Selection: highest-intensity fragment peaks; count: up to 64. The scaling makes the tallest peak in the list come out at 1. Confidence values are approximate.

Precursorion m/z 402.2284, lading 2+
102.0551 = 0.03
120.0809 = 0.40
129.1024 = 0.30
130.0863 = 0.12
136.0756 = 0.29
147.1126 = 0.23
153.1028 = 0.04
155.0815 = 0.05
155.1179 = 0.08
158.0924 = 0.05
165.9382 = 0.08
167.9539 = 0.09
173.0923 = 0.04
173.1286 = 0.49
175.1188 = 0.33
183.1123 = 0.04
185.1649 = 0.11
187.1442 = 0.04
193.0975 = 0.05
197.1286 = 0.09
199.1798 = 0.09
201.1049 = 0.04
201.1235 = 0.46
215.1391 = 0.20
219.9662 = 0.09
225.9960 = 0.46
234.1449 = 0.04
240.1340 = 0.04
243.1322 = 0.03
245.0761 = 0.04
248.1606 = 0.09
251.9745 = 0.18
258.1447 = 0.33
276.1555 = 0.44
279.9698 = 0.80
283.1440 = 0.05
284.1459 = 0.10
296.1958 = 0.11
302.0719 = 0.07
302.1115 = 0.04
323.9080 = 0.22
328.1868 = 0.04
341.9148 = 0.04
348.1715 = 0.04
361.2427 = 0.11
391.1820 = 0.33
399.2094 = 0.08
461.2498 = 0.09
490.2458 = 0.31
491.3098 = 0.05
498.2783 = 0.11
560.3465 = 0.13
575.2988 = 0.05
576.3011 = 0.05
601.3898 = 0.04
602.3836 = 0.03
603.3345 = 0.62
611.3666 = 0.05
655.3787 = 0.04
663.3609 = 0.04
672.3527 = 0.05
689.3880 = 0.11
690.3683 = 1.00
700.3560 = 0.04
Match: LSLVDEK [secure, 98%]
Modified residues: none
Formula: C35H62N8O13
Theoretical neutral mass: 802.4436 Da
Precursor mass error: -1.7 ppm
Share of listed intensity explained: 48%
Bonds covered: 6 of 6
Residues the ladder does not order: none
Peak annotations: y6 690.3683 | y5 603.3345 | a2 173.1286 | b2 201.1235 | y2 276.1555 | y2-18 258.1447 | y3 391.1820 | y4 490.2458 | y1-18 129.1024 | y1 147.1126 | y1-17 130.0863 | b3-18 296.1958 | y6-18 672.3527 | int. LVD 328.1868 | b2-18 183.1123 | int. DE 245.0761 | imm(E) 102.0551

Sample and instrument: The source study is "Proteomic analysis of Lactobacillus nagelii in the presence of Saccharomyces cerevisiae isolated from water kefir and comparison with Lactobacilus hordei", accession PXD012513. Conditions of this sample: organism: Liquorilactobacillus hordei; strain: TMW 1.1822; material: whole culture cells; treatment: none (single culture); time: 10 hour; medium: water kefir medium. enzyme=trypsin. The spectra come from Q Exactive HF, and fragmentation was by HCD.